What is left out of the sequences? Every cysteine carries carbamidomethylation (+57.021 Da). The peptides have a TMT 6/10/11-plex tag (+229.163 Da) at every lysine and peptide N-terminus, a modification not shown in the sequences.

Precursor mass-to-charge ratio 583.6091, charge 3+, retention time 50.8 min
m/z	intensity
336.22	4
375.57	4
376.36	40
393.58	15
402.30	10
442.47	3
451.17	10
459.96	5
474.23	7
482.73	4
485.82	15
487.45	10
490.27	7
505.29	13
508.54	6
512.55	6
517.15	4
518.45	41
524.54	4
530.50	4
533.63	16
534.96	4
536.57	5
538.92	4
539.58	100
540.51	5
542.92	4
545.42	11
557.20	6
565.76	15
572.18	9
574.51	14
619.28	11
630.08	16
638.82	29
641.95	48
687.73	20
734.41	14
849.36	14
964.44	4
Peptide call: FQPMDDS(+79.97)LIAFR (prob. 75%)
Precursor neutral mass: 1747.805 Da
Ion assignments:
336.22	4	unknown
375.57	4	unknown
376.36	40	unknown
393.58	15	y6 2+
402.30	10	y7-H3PO4 2+
442.47	3	unknown
451.17	10	y7 2+
459.96	5	y8-H3PO4 2+
474.23	7	unknown
482.73	4	unknown
485.82	15	unknown
487.45	10	unknown
490.27	7	unknown
505.29	13	b2
508.54	6	unknown
512.55	6	unknown
517.15	4	unknown
518.45	41	unknown
524.54	4	unknown
530.50	4	unknown
533.63	16	unknown
534.96	4	unknown
536.57	5	unknown
538.92	4	unknown
539.58	100	unknown
540.51	5	unknown
542.92	4	unknown
545.42	11	unknown
557.20	6	unknown
565.76	15	unknown
572.18	9	unknown
574.51	14	unknown
619.28	11	y5
630.08	16	b9-H3PO4 2+
638.82	29	unknown
641.95	48	unknown
687.73	20	unknown
734.41	14	unknown
849.36	14	unknown
964.44	4	unknown

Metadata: Sample organism: Homo sapiens. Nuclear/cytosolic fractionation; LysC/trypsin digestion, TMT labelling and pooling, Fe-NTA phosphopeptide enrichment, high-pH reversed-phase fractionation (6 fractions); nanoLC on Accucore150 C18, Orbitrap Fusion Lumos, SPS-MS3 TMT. The sample: strain: HEK293T; material: cells; extract: phosphopeptide enrichment (Fe-NTA); fraction: 4. Enzyme: trypsin. For these measurements the instrument was Orbitrap Fusion Lumos and fragmentation was done by CID. MS2 resolution: low (0.5 m/z tolerance).